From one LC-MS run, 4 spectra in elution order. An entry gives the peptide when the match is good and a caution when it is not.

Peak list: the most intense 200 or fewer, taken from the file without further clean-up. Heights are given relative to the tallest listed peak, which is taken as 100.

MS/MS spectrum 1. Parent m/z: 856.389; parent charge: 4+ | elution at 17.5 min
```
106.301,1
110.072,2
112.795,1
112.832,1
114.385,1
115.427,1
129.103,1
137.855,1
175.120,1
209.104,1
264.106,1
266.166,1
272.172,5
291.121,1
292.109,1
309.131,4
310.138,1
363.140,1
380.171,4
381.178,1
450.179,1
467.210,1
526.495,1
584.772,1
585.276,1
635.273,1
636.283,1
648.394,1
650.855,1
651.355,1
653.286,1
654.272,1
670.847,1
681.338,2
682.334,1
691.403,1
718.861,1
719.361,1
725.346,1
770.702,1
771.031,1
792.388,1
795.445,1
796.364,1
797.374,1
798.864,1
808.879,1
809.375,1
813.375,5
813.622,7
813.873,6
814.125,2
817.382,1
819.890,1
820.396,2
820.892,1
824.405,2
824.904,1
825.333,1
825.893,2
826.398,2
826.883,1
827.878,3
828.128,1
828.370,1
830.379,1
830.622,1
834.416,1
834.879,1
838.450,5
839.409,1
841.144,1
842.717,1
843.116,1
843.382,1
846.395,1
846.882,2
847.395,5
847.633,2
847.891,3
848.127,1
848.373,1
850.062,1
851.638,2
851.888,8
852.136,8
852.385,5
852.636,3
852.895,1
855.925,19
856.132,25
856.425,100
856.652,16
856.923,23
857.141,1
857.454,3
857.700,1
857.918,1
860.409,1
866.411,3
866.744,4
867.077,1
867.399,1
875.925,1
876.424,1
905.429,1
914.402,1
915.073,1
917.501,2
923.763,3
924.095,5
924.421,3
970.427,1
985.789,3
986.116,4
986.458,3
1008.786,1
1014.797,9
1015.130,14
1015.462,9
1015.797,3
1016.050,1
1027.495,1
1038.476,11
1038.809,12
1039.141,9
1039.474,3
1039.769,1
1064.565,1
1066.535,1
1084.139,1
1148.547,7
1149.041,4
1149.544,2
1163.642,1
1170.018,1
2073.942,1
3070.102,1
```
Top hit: NGHASWGDATDRTLTGNAGAANDRTDDNGTAYR selected as M+1 (confidence 0.90)
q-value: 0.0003
Source protein: DNA mismatch repair protein MutL (mutL, Q72ET5)
Protein positions: 487-519
Species: Nitratidesulfovibrio vulgaris
Precursor neutral mass: 3421.527 Da (M+1 peak)
Annotation:
immonium H	110.072
y1	175.120
b3-H2O	291.121
b3-NH3	292.109
b3	309.131
b4-NH3	363.140
b4	380.171
b4 isotope	381.178
b5-NH3	450.179
b5	467.210
y10^2+	584.772
y10^2+ isotope	585.276
b6-H2O	635.273
b6	653.286
y6	681.338
y22^3+	770.702
y22^3+ isotope	771.031
y7	796.364
y15^2+	798.864
y31^4+	813.375
y31^4+ isotope	813.622
y31^4+ 2nd isotope	813.873
y31^4+ 3rd isotope	814.125
b8	825.333
y24^3+	842.717
prec-H2O^4+	851.638
prec-NH3^4+	851.888
prec-NH3^4+ isotope	852.136
prec-NH3^4+ 2nd isotope	852.385
prec-NH3^4+ 3rd isotope	852.636
y25^3+	866.411
y25^3+ isotope	866.744
y25^3+ 2nd isotope	867.077
b27^3+	914.402
y27^3+	923.763
y27^3+ isotope	924.095
y27^3+ 2nd isotope	924.421
y19^2+	970.427
y28^3+	985.789
y28^3+ isotope	986.116
y28^3+ 2nd isotope	986.458
y29^3+	1014.797
y29^3+ isotope	1015.130
y29^3+ 2nd isotope	1015.462
y29^3+ 3rd isotope	1015.797
y30^3+	1038.476
y30^3+ isotope	1038.809
y30^3+ 2nd isotope	1039.141
y30^3+ 3rd isotope	1039.474

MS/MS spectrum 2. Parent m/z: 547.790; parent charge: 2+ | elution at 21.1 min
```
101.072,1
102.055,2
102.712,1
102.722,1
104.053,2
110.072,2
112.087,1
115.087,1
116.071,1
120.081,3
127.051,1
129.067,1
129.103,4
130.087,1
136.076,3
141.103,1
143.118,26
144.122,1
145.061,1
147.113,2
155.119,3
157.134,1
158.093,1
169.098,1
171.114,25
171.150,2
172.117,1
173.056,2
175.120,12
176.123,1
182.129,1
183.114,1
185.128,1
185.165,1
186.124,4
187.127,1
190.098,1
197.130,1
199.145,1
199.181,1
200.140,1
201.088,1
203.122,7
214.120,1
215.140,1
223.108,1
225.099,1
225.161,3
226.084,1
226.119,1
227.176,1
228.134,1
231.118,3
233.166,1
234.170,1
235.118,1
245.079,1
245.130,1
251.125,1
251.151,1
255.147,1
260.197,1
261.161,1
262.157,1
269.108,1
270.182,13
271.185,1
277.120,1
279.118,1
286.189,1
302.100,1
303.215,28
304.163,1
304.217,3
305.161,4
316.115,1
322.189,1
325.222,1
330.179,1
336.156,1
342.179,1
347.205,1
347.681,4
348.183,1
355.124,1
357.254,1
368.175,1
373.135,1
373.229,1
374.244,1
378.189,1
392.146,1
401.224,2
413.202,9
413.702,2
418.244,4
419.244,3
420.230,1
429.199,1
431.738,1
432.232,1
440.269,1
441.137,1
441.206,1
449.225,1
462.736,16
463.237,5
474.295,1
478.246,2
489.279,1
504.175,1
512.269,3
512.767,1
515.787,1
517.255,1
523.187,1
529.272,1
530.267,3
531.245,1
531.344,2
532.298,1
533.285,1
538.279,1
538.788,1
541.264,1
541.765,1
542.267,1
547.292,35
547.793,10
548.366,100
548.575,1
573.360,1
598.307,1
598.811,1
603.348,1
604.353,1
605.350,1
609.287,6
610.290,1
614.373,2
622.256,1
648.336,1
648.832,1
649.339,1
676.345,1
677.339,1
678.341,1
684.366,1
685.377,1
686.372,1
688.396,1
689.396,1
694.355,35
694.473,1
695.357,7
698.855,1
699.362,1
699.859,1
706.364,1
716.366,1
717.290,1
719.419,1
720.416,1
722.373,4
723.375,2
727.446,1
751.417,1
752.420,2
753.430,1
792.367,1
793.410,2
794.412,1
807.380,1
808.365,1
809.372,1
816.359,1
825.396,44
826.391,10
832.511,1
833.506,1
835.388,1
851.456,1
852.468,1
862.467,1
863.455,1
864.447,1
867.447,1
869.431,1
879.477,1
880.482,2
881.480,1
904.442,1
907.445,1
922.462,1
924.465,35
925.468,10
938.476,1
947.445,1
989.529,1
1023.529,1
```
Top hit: AVVMFEDKR (confidence 0.99)
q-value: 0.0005
Source protein: Lipoprotein, putative (DVU_0761, Q72E18)
Protein positions: 53-61
Species: Nitratidesulfovibrio vulgaris
Precursor neutral mass: 1093.565 Da
Annotation:
immonium E	102.055
immonium M	104.053
immonium R-NH3	112.087
immonium F	120.081
a2	143.118
a2 isotope	144.122
y1-NH3	158.093
b2	171.114
internal VV-CO	171.150
b2 isotope	172.117
y1	175.120
y1 isotope	176.123
internal VV	199.145
internal VM-CO	203.122
internal VM	231.118
internal ED	245.079
internal MF-CO	251.125
b3	270.182
b3 isotope	271.185
internal FE	277.120
internal MF	279.118
y2-NH3	286.189
y2	303.215
y2 isotope	304.217
y5^2+	347.681
y5^2+ isotope	348.183
a4	373.229
internal VMF	378.189
internal FED	392.146
b4	401.224
y6^2+	413.202
y6^2+ isotope	413.702
y3	418.244
y7^2+	462.736
y7^2+ isotope	463.237
y8^2+	512.269
y8^2+ isotope	512.767
internal MFED	523.187
y4-H2O	529.272
prec-H2O^2+	538.788
prec^2+	547.793
a6	649.339
y5-H2O	676.345
b6	677.339
b6 isotope	678.341
y5	694.355
y5 isotope	695.357
b7	792.367
y6-H2O	807.380
y6-NH3	808.365
y6-NH3 isotope	809.372
y6	825.396
y7-NH3	907.445
y7	924.465
y7 isotope	925.468
y8	1023.529

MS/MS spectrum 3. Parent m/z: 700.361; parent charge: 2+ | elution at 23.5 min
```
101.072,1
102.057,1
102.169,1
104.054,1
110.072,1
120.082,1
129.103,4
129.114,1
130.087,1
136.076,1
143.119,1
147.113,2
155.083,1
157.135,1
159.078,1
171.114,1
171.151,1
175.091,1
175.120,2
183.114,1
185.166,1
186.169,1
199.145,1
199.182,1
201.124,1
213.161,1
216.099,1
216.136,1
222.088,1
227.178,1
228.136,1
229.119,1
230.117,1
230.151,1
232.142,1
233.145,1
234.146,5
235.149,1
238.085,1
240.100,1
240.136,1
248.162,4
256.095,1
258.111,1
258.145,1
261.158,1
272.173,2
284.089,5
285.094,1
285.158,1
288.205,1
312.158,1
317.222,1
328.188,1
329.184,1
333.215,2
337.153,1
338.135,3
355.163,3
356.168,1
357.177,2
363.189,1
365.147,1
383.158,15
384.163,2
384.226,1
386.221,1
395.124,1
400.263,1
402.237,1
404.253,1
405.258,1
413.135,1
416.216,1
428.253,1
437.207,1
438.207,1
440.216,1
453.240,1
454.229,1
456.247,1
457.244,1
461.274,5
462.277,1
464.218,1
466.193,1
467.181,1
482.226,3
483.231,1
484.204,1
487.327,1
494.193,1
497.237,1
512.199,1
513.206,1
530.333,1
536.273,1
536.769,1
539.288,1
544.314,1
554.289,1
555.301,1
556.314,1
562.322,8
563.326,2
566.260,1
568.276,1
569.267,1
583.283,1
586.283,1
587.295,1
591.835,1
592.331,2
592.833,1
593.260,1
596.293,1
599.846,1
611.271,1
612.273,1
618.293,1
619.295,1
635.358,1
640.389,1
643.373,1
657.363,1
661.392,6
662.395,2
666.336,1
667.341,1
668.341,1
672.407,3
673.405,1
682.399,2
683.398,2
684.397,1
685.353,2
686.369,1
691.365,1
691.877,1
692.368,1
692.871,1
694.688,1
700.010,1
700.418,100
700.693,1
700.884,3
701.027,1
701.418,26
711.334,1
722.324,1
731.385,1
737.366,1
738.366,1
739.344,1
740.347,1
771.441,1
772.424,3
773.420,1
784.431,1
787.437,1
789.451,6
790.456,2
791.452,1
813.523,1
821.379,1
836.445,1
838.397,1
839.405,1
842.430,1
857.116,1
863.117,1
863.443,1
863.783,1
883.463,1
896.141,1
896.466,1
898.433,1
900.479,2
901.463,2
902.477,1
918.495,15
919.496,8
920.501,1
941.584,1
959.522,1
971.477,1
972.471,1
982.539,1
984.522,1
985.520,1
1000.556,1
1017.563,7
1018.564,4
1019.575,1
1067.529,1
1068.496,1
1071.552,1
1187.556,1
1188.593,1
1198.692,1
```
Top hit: N[Ammonia-loss]GEVVEQVTGAVSK (confidence 0.70)
Precursor neutral mass: 1398.707 Da
Annotation:
immonium Q	101.072
y1-H2O	129.103
y1-NH3	130.087
internal AV-CO	143.119
y1	147.113
internal TG	159.078
internal AV	171.114
internal VV-CO	171.151
internal VT-H2O	183.114
internal VV	199.145
internal VT	201.124
y2-H2O	216.136
internal QV	228.136
internal EV	229.119
internal TGA	230.117
y2	234.146
y2 isotope	235.149
internal EQ-H2O	240.100
internal VTG-H2O	240.136
a3	256.095
internal EQ	258.111
internal VTG	258.145
b3	284.089
b3 isotope	285.094
internal EVV	328.188
internal QVT	329.184
y3	333.215
a4	355.163
a4 isotope	356.168
internal VEQ	357.177
b4-H2O	365.147
b4	383.158
b4 isotope	384.163
y8-H2O^2+	386.221
y4	404.253
y4 isotope	405.258
a5	454.229
internal VVEQ	456.247
y5	461.274
y5 isotope	462.277
b5-H2O	464.218
b5	482.226
b5 isotope	483.231
y6-H2O	544.314
y6	562.322
y6 isotope	563.326
b6-H2O	593.260
b6	611.271
b6 isotope	612.273
y7	661.392
y7 isotope	662.395
y8-H2O	771.441
y8-NH3	772.424
y8	789.451
y8 isotope	790.456
b8-NH3	821.379
b8	838.397
b8 isotope	839.405
y9-H2O	900.479
y9-NH3	901.463
y9	918.495
y9 isotope	919.496
y9 2nd isotope	920.501
y10	1017.563
y10 isotope	1018.564
y10 2nd isotope	1019.575

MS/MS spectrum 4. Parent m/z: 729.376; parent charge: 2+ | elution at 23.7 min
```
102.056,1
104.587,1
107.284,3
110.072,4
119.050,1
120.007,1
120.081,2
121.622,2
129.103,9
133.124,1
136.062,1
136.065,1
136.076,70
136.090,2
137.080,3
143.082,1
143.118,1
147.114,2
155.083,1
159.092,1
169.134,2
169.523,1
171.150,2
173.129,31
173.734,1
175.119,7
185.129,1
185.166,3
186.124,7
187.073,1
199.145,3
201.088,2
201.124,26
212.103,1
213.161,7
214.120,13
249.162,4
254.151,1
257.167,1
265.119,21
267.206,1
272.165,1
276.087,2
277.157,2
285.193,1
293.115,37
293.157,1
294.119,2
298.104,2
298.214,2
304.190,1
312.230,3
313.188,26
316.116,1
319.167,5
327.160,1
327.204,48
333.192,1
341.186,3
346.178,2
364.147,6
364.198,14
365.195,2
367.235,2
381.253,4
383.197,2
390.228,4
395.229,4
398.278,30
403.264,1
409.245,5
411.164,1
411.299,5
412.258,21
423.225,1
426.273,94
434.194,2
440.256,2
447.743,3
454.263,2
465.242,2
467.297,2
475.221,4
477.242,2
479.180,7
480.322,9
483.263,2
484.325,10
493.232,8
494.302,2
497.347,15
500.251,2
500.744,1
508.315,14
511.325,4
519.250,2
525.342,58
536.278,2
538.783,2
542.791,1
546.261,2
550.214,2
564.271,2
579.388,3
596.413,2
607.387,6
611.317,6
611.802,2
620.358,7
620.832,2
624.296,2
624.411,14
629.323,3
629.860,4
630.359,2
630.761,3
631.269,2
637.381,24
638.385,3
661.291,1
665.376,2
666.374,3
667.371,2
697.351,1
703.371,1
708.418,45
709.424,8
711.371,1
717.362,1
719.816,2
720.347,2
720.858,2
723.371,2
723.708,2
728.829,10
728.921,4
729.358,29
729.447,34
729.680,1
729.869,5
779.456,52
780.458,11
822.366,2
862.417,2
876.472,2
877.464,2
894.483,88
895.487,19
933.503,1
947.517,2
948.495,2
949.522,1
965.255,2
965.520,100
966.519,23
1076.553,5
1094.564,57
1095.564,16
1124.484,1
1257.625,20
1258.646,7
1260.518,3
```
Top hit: SLYEADAAH[Oxidation]PIVR (confidence 0.75)
Precursor neutral mass: 1456.737 Da
Annotation:
immonium E	102.056
immonium H	110.072
immonium Y	136.076
immonium Y isotope	137.080
internal AA	143.082
a2	173.129
y1	175.119
internal IV-CO	185.166
internal AD	187.073
internal EA	201.088
b2	201.124
internal IV	213.161
internal LY-CO	249.162
internal YE-CO	265.119
internal LY	277.157
internal YE	293.115
internal YE isotope	294.119
internal EAD-H2O	298.104
internal EAD	316.116
b3-H2O	346.178
internal H[Oxidation]PI	364.198
y7^2+	390.228
internal DAAH[Oxidation]	411.164
y8^2+	447.743
y4-NH3	467.297
b4-H2O	475.221
internal YEAD	479.180
y9^2+	483.263
y4	484.325
b4	493.232
y10-H2O^2+	538.783
b5-H2O	546.261
b5	564.271
y5-NH3	620.358
y11^2+	629.323
y5	637.381
y5 isotope	638.385
b6-H2O	661.291
y6	708.418
y6 isotope	709.424
y7	779.456
y7 isotope	780.458
y8-H2O	876.472
y8-NH3	877.464
y8	894.483
y8 isotope	895.487
y9-H2O	947.517
y9-NH3	948.495
y9	965.520
y9 isotope	966.519
y10-H2O	1076.553
y10	1094.564
y10 isotope	1095.564
y11	1257.625

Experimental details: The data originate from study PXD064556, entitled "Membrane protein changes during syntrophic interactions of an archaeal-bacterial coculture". The study covers Nitratidesulfovibrio vulgaris str. Hildenborough and Methanococcus maripaludis S2. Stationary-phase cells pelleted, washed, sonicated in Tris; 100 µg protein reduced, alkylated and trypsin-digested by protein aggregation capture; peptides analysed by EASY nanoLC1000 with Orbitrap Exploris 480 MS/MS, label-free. Sample details: material: whole cells; medium: CCMA medium, anaerobic, 37 °C; time: stationary phase. The protease used was trypsin. Acquisition: HCD on Orbitrap Exploris 480.